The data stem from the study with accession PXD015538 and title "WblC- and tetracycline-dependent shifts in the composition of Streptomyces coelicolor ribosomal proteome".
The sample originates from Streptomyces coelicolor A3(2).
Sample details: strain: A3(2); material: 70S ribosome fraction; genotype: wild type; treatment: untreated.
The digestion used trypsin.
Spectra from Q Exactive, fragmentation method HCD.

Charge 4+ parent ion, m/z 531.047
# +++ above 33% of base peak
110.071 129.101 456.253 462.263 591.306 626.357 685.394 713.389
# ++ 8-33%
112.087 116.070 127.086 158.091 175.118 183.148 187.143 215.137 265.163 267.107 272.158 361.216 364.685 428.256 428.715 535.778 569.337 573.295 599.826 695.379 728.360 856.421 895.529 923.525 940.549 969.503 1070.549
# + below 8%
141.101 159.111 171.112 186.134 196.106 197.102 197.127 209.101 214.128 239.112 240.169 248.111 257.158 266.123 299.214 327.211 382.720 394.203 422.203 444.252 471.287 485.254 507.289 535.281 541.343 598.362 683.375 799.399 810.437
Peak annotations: y(1) +R (175.12); y(3) +SV (361.22); y(4) +T (462.26); y(5) +E (591.31); y(6) +H (728.36); y(6)++ (364.69); y(7) +A (799.40); y(8) +G (856.42); y(8)++ (428.72); y(9) +L (969.50); y(9)++ (485.25); y(10) +T (1070.55); y(10)++ (535.78); y(11)++ +K (599.83); b(1) +[Carbamidomethyl]-R (214.13); b(2) +I (327.21); b(3) +E (456.25); b(4) +L (569.34); b(5) +G (626.36); b(6) +S (713.39); b(7) +P (810.44); b(8) +I (923.53); y(1)-NH3 (158.09); y(2)-NH3 (257.16); y(4)-H2O (444.25); y(5)-H2O (573.30); b(6)-H2O (695.38); a(1) (186.13); a(2) (299.21); a(3) (428.26); a(4) (541.34); a(5) (598.36); a(6) (685.39); a(8) (895.53); int(LG) (171.11); int(TL-CO) (187.14); int(TL-H2O) (197.13); int(AH) (209.10); int(TL) (215.14); int(HE-CO) (239.11); int(GAH) (266.12); int(HE) (267.11); int(TLG) (272.16); imm H (110.07); imm R-NH3 (112.09)
Leading candidate: [Carbamidomethyl]-RIELGSPIKTLGAHETSVR - probable
Intensity explained: 78% | Cleavages seen: 17 of 18 | Protein: Large ribosomal subunit protein bL9 (rplI, Q9X8U5) | Position in protein: 114-132 | Species: Streptomyces coelicolor